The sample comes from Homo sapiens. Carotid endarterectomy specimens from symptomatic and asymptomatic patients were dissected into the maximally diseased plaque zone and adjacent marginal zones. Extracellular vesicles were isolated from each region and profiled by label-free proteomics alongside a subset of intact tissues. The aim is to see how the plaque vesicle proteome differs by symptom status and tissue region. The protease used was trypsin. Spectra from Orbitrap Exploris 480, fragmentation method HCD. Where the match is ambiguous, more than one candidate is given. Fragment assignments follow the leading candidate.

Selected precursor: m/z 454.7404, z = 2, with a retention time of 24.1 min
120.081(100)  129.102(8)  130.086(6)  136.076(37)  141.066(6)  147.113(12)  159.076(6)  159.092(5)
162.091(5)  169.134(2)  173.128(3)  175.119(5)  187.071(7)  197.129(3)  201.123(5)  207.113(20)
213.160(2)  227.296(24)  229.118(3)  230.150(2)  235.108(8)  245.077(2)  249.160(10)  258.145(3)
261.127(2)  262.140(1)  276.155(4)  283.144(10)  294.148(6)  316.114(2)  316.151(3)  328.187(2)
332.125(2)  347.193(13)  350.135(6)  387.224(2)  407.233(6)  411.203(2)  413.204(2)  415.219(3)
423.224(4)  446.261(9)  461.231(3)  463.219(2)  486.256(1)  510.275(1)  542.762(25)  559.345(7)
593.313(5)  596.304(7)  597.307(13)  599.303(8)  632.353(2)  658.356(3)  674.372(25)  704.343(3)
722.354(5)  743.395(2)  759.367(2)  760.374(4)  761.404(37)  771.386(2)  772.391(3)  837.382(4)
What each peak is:
147.113	y1
276.155	y2
347.193	y3
446.261	y4
559.345	y5
674.372	y6
761.404	y7
235.108	b2
350.135	b3
463.219	b4
129.102	y1-H2O
130.086	y1-NH3
258.145	y2-H2O
743.395	y7-H2O
332.125	b3-H2O
207.113	a2
201.123	internal DL-CO
213.160	internal LV
229.118	internal DL
316.151	internal SDL
328.187	internal DLV
415.219	internal SDLV
120.081	imm F
Match: FSDLVAEK, secure, 99%
PTMs: none
Chemical formula: C41H65N9O14
Calculated monoisotopic mass: 907.4651 Da
Intensity explained: 53%
Bond coverage: 7 of 7
Species: Homo sapiens
Cleavage: one end was not made by the enzyme